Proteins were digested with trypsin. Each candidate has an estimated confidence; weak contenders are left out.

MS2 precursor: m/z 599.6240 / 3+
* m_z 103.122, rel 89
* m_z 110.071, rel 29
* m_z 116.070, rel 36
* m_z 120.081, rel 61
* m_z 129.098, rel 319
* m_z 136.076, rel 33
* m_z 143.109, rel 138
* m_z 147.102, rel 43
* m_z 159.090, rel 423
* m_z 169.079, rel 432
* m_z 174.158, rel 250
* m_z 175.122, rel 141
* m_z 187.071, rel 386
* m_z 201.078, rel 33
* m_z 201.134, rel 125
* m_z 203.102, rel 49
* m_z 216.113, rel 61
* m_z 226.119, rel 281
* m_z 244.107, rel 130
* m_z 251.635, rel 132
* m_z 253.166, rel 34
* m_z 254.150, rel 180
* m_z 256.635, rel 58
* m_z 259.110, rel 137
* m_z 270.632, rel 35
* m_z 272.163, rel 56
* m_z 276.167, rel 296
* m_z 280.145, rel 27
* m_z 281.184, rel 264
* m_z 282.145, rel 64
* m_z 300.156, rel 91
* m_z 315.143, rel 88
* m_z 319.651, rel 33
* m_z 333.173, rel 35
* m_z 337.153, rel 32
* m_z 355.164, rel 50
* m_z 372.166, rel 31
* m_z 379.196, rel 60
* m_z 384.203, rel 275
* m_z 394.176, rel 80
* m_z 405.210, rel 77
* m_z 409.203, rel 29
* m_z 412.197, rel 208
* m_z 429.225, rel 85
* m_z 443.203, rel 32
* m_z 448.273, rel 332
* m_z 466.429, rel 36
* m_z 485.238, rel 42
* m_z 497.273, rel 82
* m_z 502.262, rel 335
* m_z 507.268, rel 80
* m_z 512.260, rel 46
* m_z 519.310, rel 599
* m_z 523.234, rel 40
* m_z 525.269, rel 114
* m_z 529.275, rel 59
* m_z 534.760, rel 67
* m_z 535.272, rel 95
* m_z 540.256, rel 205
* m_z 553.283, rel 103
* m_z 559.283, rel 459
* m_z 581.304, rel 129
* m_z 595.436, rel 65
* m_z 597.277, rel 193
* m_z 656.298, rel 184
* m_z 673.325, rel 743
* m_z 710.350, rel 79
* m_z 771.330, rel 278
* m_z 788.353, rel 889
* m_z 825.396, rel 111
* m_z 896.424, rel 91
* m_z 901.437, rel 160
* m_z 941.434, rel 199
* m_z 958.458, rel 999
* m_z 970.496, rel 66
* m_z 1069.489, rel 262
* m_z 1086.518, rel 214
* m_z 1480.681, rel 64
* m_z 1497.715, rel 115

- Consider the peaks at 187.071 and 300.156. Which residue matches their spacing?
  Subtraction gives 113.085, which matches the residue mass of leucine or isoleucine (L/I) (113.084).

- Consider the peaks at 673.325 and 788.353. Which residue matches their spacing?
  Observed 115.028, residue mass 115.027, matched to aspartate (D).

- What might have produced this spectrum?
  EGIPAGWQGLDNGPETR, probability 0.99

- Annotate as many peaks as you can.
  159.090: Imm-W
187.071: b2
216.113: int(GW-CO)
226.119: int(PAG)
244.107: int(GW)
251.635: y4²⁺
272.163: a3
276.167: y2
280.145: y5²⁺
282.145: b3-H2O
300.156: b3
315.143: int(WQ)
372.166: int(GWQ)
379.196: b4-H2O
405.210: y3
412.197: int(PAGW)
443.203: int(AGWQ)
485.238: y4-NH3
497.273: a6
502.262: y4
525.269: b6
534.760: y10-H2O²⁺
540.256: int(PAGWQ)
559.283: y5
597.277: int(PAGWQG)
656.298: y6-NH3
673.325: y6
771.330: y7-NH3
788.353: y7
896.424: b9
901.437: y8
941.434: y9-NH3
958.458: y9
1069.489: y10-NH3
1086.518: y10
1480.681: y14-NH3
1497.715: y14

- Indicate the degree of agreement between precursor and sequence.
  The m/z calculates to 599.6236, so the error is +0.7 ppm.

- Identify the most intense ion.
  That's y9 at m/z 958.458, in other words the last 9 residues (GLDNGPETR), charge 1+.